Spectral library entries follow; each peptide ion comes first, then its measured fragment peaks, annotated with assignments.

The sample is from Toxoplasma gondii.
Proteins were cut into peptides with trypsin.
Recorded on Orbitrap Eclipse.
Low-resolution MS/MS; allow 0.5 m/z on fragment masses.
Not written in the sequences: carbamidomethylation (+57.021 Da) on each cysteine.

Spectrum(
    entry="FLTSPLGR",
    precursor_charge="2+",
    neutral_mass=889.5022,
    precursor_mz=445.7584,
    peaks=[(72.2, 3), (84.0, 8), (86.1, 42, "immonium L/I"), (120.1, 84), (121.1, 6), (129.0, 9), (130.1, 3), (136.1, 15), (147.1, 5), (157.1, 2), (158.1, 3, "y1-NH3"), (159.1, 4), (161.2, 3), (171.1, 7), (175.2, 9, "y1"), (183.1, 3), (185.2, 3), (199.1, 3), (215.1, 4, "y2-NH3"), (216.1, 6), (217.1, 3), (221.7, 12, "y4++"), (232.3, 3, "y2"), (233.2, 70, "a2"), (234.2, 27), (235.2, 3), (242.2, 3), (258.2, 3), (261.2, 16, "b2"), (262.2, 4), (303.2, 6), (320.2, 9), (344.2, 3, "b3-H2O"), (345.3, 4, "y3"), (349.3, 6), (350.2, 3), (363.4, 4), (372.3, 3), (382.3, 5), (391.2, 3), (425.4, 9, "y4-NH3"), (436.5, 3), (437.2, 3), (442.3, 30, "y4"), (443.3, 8, "y4 isotope"), (455.2, 4), (483.2, 26), (512.3, 11, "y5-NH3"), (529.3, 26, "y5"), (530.3, 6, "y5 isotope"), (586.4, 4), (611.3, 5), (612.5, 5), (613.5, 3), (630.4, 100, "y6"), (631.4, 36, "y6 isotope"), (632.5, 3), (640.4, 9), (641.4, 4), (699.4, 12), (725.6, 3), (727.4, 11), (743.5, 12, "y7"), (744.5, 4, "y7 isotope")]
)
Conf.: very high, 99%